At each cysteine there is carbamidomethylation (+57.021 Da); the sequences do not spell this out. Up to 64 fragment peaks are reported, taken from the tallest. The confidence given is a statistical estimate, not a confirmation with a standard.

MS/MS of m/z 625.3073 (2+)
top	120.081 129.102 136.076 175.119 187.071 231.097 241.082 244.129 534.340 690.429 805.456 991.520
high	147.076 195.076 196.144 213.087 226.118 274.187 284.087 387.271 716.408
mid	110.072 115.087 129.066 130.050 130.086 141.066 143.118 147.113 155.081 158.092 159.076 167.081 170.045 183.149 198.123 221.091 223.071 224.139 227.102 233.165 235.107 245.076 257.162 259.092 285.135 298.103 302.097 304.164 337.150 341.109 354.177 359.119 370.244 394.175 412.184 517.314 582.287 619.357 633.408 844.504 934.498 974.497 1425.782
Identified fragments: [(175.119, "y1+ +R"), (274.187, "y2+ +V"), (387.271, "y3+ +L"), (534.340, "y4+ +F"), (633.408, "y5+ +V"), (690.429, "y6+ +G"), (805.456, "y7+ +D"), (934.498, "y8+ +E"), (991.520, "y9+ +G"), (259.092, "b2+ +EE"), (158.092, "y1-NH3+"), (257.162, "y2-NH3+"), (370.244, "y3-NH3+"), (517.314, "y4-NH3+"), (974.497, "y9-NH3+"), (241.082, "b2-H2O+"), (298.103, "b3-H2O+"), (231.097, "a2+"), (159.076, "internal EG-CO"), (187.071, "internal EG"), (245.076, "internal ED"), (284.087, "internal GED-H2O"), (302.097, "internal GED"), (304.164, "internal GVF"), (359.119, "internal GEDG"), (120.081, "immonium F")]
Rank 1: EEGEDGVFLVR 99%
Theoretical neutral mass: 1248.5986 Da; Precursor error: +1.1 ppm; Cleavages seen: 9 of 10; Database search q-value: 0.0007; Stretches of unproven order: none

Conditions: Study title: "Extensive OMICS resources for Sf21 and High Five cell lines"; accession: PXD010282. The study covers Spodoptera frugiperda and Trichoplusia ni. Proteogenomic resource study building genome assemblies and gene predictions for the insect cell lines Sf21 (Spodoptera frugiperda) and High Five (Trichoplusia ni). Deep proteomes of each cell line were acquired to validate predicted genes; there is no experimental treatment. The sample: strain: Sf21; material: cells; extract: tryptic peptides, high pH reversed-phase prefractionated; method: MaxQuant Andromeda peak list, HCD FTMS. Proteins were digested with trypsin. Peaks come from MaxQuant's processed lists, in which most multiply charged fragments are given as 1+.